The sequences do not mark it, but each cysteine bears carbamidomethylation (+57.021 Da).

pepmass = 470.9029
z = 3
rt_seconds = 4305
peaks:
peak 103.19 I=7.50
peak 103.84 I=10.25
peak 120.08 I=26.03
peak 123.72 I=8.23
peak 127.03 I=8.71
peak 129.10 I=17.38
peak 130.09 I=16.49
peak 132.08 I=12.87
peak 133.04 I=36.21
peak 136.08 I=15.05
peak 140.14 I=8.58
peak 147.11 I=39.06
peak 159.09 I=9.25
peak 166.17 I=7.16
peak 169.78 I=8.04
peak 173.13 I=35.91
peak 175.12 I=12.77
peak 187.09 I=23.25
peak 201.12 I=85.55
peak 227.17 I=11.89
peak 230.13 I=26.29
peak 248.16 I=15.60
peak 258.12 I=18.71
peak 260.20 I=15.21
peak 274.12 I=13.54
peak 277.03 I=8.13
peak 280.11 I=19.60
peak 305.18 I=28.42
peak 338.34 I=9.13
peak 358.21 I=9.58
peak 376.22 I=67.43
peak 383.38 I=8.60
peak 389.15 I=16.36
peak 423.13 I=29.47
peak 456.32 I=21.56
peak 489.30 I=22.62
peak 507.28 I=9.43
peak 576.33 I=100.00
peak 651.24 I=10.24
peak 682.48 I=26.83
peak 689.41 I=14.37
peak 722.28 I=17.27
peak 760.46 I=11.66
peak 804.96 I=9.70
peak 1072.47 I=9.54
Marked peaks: y1 = 147.11, y2 = 248.16, y3 = 305.18, y4 = 376.22, y5 = 489.30, y6 = 576.33, y7 = 689.41, y8 = 760.46, b3 = 389.15, b5 = 651.24, b6 = 722.28, y1-H2O = 129.10, y1-NH3 = 130.09, y4-H2O = 358.21, a2 = 201.12, LC internal = 274.12, CFD internal = 423.13, F immonium = 120.08, C(cam) immonium = 133.04
Peptide: DLCFDALSLAGTK
How sure: almost certain, 99%
Modified residues: only the fixed ones
Explained intensity: 61%
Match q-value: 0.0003
Measured neutral mass: 1409.687 Da

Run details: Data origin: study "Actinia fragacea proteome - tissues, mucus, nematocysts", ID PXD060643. Source species: Actinia fragacea. Conditions of this sample: material: nematocysts; extract: SDT buffer protein extract, trypsin digest. Protease: trypsin. Recorded on Q Exactive HF.